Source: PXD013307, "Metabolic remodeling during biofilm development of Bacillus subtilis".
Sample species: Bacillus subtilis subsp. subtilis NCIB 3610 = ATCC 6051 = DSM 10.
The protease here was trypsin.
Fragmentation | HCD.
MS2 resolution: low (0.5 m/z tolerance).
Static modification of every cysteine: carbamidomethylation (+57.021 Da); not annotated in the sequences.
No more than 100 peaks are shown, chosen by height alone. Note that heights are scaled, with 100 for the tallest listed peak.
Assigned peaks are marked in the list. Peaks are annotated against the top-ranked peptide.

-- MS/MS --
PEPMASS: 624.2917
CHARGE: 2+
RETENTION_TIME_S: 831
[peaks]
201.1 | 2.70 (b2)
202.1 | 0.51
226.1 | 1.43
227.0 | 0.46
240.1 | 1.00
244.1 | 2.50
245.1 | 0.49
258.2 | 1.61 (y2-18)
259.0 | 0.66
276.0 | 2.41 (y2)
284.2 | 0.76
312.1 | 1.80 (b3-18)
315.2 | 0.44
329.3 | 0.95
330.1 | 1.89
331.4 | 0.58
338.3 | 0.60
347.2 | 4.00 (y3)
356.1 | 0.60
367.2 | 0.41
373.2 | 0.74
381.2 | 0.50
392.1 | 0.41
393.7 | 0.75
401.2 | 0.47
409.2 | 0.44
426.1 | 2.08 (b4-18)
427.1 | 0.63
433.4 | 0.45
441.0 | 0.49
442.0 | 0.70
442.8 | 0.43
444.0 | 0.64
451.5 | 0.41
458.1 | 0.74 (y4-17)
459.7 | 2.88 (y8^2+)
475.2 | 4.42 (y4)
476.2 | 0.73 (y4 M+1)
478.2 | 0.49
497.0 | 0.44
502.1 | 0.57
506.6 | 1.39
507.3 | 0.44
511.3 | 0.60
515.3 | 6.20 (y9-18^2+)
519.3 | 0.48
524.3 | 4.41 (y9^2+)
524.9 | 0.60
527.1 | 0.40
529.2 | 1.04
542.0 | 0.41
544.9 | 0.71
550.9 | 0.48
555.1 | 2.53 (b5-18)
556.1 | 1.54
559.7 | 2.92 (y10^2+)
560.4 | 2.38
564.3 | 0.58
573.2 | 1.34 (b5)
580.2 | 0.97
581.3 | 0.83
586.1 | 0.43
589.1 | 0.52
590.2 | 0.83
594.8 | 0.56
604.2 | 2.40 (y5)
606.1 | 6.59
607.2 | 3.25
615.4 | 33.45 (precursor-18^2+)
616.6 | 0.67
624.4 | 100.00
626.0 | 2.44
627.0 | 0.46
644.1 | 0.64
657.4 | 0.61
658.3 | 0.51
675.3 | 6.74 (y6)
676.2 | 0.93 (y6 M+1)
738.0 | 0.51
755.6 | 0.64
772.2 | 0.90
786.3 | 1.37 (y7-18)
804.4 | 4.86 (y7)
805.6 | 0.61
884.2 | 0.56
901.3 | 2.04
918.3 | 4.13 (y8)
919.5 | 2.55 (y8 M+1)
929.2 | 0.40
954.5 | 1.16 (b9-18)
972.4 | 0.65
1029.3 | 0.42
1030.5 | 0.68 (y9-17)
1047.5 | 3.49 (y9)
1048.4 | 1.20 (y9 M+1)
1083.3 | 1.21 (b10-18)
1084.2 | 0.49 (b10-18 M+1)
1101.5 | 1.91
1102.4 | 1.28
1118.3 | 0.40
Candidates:
1. EAENEAEKAEK (firm)
Modified residues: none; Backbone bonds with an ion: 9 of 10; Protein match: Swarming motility protein SwrC (swrC, O31501); Protein positions: 607-617; Observed mass: 1246.569 Da; Order not shown by the fragments: E10-K11